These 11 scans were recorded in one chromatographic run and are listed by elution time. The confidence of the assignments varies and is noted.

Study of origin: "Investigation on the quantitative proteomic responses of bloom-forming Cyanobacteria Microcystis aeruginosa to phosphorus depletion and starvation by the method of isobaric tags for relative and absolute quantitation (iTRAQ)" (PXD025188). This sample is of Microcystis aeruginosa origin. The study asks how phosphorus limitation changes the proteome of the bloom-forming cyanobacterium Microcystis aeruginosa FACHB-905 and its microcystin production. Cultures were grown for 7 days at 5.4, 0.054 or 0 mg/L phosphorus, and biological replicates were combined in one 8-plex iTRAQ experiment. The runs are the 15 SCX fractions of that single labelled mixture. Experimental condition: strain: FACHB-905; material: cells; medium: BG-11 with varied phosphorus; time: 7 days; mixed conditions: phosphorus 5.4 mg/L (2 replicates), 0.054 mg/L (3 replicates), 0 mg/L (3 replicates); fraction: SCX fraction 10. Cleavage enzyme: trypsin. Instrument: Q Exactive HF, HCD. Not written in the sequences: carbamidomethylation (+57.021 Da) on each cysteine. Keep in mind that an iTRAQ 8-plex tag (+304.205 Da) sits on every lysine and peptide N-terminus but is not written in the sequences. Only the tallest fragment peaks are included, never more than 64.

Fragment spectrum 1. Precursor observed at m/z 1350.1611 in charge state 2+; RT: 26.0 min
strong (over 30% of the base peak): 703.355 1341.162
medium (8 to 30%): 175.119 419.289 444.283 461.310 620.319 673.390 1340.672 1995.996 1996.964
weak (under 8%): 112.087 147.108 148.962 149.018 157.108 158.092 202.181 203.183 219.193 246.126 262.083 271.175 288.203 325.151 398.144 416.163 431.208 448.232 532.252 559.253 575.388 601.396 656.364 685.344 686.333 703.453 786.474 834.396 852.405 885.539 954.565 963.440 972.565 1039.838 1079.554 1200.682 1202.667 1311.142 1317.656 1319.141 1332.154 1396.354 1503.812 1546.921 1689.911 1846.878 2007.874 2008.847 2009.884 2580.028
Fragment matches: 175.119 y1; 288.203 y2; 448.232 y3; 620.319 y5; 852.405 y7; 461.310 b1; 673.390 b3; 786.474 b4; 885.539 b5; 972.565 b6; 157.108 y1-H2O; 158.092 y1-NH3; 271.175 y2-NH3; 431.208 y3-NH3; 532.252 y4-NH3; 703.355 y6-H2O; 834.396 y7-H2O; 963.440 y8-H2O; 656.364 b3-NH3; 954.565 b6-H2O; 1340.672 parent-H2O++; 1341.162 parent-NH3++; 262.083 int. TC; 112.087 R-NH3 immonium
Best candidate: RPDIVSPGGNAYGEEMTATCLR isolated at M+1 - 85% / RPDIVSPGGN[+0.9840]AYGEEMTATCLR - 5%

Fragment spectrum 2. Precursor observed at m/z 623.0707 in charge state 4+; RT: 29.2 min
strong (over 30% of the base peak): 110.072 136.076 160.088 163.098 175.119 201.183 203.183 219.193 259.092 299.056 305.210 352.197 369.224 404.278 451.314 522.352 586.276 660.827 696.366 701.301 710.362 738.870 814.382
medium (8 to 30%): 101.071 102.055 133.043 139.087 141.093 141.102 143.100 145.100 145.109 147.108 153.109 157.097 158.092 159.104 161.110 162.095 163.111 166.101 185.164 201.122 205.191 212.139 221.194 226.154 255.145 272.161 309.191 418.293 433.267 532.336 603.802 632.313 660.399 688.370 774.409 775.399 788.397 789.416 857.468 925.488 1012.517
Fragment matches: 175.119 y1; 369.224 y3; 586.276 y5; 701.301 y6; 814.382 y7; 404.278 b1; 925.488 b6; 1012.517 b7; 603.802 b9++; 632.313 b10++; 660.827 b11++; 710.362 b12++; 738.870 b13++; 788.397 b14++; 158.092 y1-NH3; 255.145 y2-NH3; 352.197 y3-NH3; 157.097 int. GV; 102.055 E immonium; 110.072 H immonium; 133.043 C(cam) immonium; 305.210 whole tag
Best candidate: VSTFGESHGGGVGVVIDGCPPR isolated at M+1 - 99%

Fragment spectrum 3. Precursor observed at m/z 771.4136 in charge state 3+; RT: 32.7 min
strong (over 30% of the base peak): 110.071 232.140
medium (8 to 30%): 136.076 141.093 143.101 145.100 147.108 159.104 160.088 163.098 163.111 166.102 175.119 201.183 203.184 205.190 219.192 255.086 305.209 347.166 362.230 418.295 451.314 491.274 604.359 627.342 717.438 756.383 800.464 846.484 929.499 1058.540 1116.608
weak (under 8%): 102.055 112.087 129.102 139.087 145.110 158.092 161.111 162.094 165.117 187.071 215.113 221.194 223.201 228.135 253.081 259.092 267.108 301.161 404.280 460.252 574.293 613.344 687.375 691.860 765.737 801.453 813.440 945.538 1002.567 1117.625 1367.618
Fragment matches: 175.119 y1; 232.140 y2; 347.166 y3; 460.252 y4; 574.293 y5; 687.375 y6; 800.464 y7; 929.499 y8; 1058.540 y9; 362.230 b1; 491.274 b2; 604.359 b3; 717.438 b4; 846.484 b5; 945.538 b6; 1002.567 b7; 1116.608 b8; 627.342 b9++; 691.860 b10++; 756.383 b11++; 158.092 y1-NH3; 215.113 y2-NH3; 228.135 int. LN; 259.092 int. EE; 267.108 int. HE; 102.055 E immonium; 110.071 H immonium; 112.087 R-NH3 immonium; 305.209 whole tag
Best candidate: GEIIEVGNHEELLNLN[+0.9840]GR isolated at M+1 - 90%

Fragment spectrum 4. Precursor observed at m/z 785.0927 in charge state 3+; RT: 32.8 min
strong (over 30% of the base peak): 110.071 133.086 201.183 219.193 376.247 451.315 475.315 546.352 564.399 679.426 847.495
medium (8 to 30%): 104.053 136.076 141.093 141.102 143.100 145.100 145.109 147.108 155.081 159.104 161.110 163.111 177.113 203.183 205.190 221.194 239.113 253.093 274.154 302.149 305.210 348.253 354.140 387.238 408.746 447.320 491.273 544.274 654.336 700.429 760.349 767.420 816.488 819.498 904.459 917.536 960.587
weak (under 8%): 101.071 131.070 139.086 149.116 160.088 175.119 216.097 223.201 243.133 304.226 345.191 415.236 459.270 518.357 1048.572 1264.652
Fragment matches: 451.315 y1; 564.399 y2; 679.426 y3; 816.488 y4; 408.746 y4++; 917.536 y5; 459.270 y5++; 1048.572 y6; 1264.652 y8; 904.459 y13++; 376.247 b1; 475.315 b2; 546.352 b3; 700.429 b5; 847.495 b6; 960.587 b7; 348.253 a1; 447.320 a2; 518.357 a3; 819.498 a6; 155.081 int. PG; 239.113 int. TH; 243.133 int. IE; 253.093 int. HD; 302.149 int. PGF; 354.140 int. THD; 544.274 int. PGFIE; 104.053 M immonium; 110.071 H immonium; 305.210 whole tag
Best candidate: AVAPGFIETDMTHDLK - 99%

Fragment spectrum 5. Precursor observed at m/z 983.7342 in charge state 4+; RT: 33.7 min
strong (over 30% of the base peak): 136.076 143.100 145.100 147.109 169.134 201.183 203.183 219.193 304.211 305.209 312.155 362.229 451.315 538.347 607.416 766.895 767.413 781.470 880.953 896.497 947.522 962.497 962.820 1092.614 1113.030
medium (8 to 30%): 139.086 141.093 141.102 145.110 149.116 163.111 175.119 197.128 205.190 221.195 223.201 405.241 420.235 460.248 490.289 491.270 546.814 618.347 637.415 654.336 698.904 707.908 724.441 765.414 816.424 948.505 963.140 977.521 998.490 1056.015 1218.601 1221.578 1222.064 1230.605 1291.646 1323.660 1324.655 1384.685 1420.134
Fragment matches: 451.315 y1; 538.347 y2; 637.415 y3; 724.441 y4; 781.470 y5; 896.497 y6; 1092.614 y8; 546.814 y8++; 362.229 b1; 767.413 b8++; 1056.015 b13++; 1230.605 b16++; 1420.134 b19++; 1291.646 y10-NH3; 1221.578 b16-H2O++; 1222.064 b16-NH3++; 312.155 int. DPV; 136.076 Y immonium; 305.209 whole tag
Best candidate: GKQFGN[+0.9840]YEVEYADDFSYTDPVDGSVSK isolated at M+1 - 75% / GKQ[+0.9840]FGNYEVEYADDFSYTDPVDGSVSK isolated at M+1 - 15%

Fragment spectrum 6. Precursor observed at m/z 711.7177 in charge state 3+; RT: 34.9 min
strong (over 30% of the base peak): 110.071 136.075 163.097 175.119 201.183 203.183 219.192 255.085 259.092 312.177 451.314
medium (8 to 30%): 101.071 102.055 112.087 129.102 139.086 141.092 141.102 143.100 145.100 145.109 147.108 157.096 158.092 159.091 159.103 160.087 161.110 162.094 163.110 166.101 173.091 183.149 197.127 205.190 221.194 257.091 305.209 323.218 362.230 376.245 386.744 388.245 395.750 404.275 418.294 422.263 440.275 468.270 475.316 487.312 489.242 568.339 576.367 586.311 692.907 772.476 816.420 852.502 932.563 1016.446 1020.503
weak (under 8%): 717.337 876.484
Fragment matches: 175.119 y1; 312.177 y2; 1016.446 y8; 362.230 b1; 475.316 b2; 576.367 b3; 932.563 b7; 158.092 y1-NH3; 772.476 b5-H2O; 101.071 Q immonium; 110.071 H immonium; 112.087 R-NH3 immonium; 159.091 W immonium; 305.209 whole tag
Best candidate: GITITAAAISTSWQDHR isolated at M+1 - 80% / anything else - 20%

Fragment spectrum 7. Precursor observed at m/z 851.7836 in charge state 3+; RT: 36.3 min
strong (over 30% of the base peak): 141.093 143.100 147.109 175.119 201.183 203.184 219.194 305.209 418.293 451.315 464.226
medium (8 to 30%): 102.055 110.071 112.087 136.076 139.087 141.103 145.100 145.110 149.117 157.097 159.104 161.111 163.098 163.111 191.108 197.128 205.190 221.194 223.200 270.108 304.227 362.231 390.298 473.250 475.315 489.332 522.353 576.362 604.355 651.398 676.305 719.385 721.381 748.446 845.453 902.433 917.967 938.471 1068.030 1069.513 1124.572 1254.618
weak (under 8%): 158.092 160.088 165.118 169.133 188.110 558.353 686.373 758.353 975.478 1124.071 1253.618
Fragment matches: 451.315 y1; 522.353 y2; 651.398 y3; 917.967 y13++; 975.478 y14++; 418.293 b1; 489.332 b2; 604.355 b3; 719.385 b4; 902.433 b13++; 390.298 a1; 576.362 a3; 102.055 E immonium; 112.087 R-NH3 immonium; 305.209 whole tag
Best candidate: IAN[+0.9840]DTERDFFMSAVEAK - 90%

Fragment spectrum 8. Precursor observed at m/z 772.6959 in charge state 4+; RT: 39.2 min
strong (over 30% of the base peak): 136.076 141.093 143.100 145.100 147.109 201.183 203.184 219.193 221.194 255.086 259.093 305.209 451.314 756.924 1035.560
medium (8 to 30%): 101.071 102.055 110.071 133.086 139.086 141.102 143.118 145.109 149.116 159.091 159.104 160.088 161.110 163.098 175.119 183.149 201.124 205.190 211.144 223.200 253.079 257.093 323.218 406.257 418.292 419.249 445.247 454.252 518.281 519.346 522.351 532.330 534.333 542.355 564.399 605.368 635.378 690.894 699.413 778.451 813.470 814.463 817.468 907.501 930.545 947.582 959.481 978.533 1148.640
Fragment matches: 451.314 y1; 522.351 y2; 542.355 y4++; 635.378 y6++; 699.413 y7++; 756.924 y8++; 813.470 y9++; 406.257 b1; 519.346 b2; 778.451 b5; 907.501 b6; 978.533 b7; 1035.560 b8; 1148.640 b9; 690.894 y7-NH3++; 101.071 Q immonium; 102.055 E immonium; 305.209 whole tag
Best candidate: TLTGTEAGILSILN[+0.9840]QADKEAK isolated at M+1 - 85% / anything else - 15%

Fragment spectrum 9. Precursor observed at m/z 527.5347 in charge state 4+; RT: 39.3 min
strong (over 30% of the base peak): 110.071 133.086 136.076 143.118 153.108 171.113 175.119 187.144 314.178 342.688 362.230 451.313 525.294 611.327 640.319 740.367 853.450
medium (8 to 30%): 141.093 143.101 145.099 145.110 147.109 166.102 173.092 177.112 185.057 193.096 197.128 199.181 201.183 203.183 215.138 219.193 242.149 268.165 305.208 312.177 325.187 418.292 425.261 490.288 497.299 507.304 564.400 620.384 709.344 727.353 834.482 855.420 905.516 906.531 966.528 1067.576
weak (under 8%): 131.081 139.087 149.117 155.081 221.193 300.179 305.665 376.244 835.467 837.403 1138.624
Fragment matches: 175.119 y1; 312.177 y2; 425.261 y3; 611.327 y5; 740.367 y6; 853.450 y7; 966.528 y8; 1067.576 y9; 1138.624 y10; 362.230 b1; 525.294 b2; 640.319 b3; 727.353 b4; 855.420 b6; 709.344 b4-H2O; 837.403 b6-H2O; 497.299 a2; 143.118 int. GI-CO; 155.081 int. AT-H2O; 171.113 int. GI; 173.092 int. AT; 187.144 int. TI-CO; 197.128 int. TI-H2O; 215.138 int. TI; 242.149 int. AGI; 110.071 H immonium; 136.076 Y immonium
Best candidate: GYDSAGIATILEGELHR isolated at M+1 - 99%

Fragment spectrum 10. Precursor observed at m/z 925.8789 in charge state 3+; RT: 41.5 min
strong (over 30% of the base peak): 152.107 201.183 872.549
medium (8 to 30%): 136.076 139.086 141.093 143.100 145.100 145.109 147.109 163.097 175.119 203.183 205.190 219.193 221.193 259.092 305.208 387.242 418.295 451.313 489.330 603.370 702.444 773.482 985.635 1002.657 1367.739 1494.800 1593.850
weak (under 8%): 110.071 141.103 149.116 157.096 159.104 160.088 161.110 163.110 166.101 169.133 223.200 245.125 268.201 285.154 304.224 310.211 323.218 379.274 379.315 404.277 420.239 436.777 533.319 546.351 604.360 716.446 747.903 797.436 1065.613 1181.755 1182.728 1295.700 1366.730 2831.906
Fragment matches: 451.313 y1; 418.295 b1; 489.330 b2; 546.351 b3; 603.370 b4; 702.444 b5; 773.482 b6; 872.549 b7; 985.635 b8; 285.154 int. AGGV
Best candidate: LAGGVAVIKVGAATETEM[+15.9949]K isolated at M+2 - 99%

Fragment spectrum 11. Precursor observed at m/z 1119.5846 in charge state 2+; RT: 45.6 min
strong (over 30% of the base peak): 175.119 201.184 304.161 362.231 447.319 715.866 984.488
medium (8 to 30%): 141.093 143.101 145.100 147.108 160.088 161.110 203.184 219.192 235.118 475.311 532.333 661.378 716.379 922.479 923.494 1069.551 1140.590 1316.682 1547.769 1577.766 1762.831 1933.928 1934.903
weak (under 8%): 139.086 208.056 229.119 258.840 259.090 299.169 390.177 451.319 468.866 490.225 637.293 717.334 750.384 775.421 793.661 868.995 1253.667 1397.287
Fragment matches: 175.119 y1; 304.161 y2; 490.225 y4; 637.293 y5; 750.384 y6; 984.488 y8; 1762.831 y15; 362.231 b1; 475.311 b2; 532.333 b3; 661.378 b4; 775.421 b5; 922.479 b6; 1069.551 b7; 1140.590 b8; 1253.667 b9; 447.319 a2; 235.118 int. PH
Best candidate: GLGENFFALPHLFADER isolated at M+1 - 99%